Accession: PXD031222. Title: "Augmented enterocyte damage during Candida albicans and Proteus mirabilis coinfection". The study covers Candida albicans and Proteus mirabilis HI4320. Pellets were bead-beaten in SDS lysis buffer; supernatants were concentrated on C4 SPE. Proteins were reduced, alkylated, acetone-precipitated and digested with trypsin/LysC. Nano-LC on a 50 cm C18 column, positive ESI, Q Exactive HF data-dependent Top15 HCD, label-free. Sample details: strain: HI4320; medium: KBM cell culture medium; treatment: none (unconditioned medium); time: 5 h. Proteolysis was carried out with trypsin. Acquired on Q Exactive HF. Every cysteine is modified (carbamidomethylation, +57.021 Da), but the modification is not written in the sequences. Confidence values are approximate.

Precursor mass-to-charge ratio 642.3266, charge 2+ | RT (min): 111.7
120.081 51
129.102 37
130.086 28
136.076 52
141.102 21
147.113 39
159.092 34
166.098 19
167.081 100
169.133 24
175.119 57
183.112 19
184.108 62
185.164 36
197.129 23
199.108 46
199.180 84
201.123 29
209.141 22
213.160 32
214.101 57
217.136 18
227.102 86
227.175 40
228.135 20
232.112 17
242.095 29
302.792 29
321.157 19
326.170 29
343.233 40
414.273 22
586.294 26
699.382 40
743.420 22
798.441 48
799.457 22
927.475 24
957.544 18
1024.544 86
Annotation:
ion	m/z
y1	175.119
y4	586.294
y5	699.382
y6	798.441
y7	927.475
y8	1024.544
y2-NH3	321.157
b2-H2O	242.095
a2	232.112
int(PEV)	326.170
immonium F	120.081
immonium Y	136.076
Match: QMPEVLTFYR
Confidence: 99%
Mods: none; Formula: C59H90N14O16S; Calculated monoisotopic mass: 1282.6380 Da; Explained intensity: 32%; Bond coverage: 6 of 9; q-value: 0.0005; Taxon: Proteus mirabilis; Residues whose order the peaks leave open: Q1-M2, T7-Y9